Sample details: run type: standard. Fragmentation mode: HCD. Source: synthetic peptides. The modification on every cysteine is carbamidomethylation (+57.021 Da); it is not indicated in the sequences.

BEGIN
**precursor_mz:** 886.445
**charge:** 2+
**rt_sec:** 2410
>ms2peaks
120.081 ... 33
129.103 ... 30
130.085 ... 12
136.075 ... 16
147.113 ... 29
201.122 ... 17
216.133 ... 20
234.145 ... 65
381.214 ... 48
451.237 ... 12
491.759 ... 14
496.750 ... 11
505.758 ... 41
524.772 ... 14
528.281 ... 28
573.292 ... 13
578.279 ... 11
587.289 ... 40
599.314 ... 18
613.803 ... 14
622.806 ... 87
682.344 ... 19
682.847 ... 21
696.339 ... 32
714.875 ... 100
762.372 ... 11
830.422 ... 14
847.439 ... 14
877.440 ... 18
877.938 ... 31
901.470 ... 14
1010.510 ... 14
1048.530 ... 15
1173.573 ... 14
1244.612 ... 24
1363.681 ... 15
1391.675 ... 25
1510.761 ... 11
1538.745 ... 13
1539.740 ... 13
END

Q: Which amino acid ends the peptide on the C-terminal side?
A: K, lysine.

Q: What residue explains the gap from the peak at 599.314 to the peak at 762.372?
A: The interval measures 163.058 and matches tyrosine (Y), residue mass 163.063.

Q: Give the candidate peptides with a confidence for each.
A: EVDPIRHYYAFFSK
Certainty: 99%
Other contenders: none

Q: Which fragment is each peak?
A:
- y1+, 147.11
- y2+, 234.15
- y3+, 381.21
- y4+, 528.28
- y5+, 599.31
- y6+, 762.37
- y11++, 714.88
- b7+, 847.44
- b8+, 1010.51
- b8++, 505.76
- b9+, 1173.57
- b9++, 587.29
- b10+, 1244.61
- b10++, 622.81
- b11+, 1391.68
- b11++, 696.34
- b12+, 1538.75
- y1-H2O+, 129.10
- y1-NH3+, 130.09
- y2-H2O+, 216.13
- b7-NH3+, 830.42
- b8-H2O++, 496.75
- b9-H2O++, 578.28
- b10-H2O++, 613.80
- a2+, 201.12
- a11+, 1363.68
- prec-H2O++, 877.44
- prec-NH3++, 877.94
- immonium F, 120.08
- immonium Y, 136.08
- b12+ isotope, 1539.74

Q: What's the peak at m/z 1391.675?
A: The peak at m/z 1391.675 belongs to b11+, i.e. the first 11 residues (EVDPIRHYYAF), charge 1+.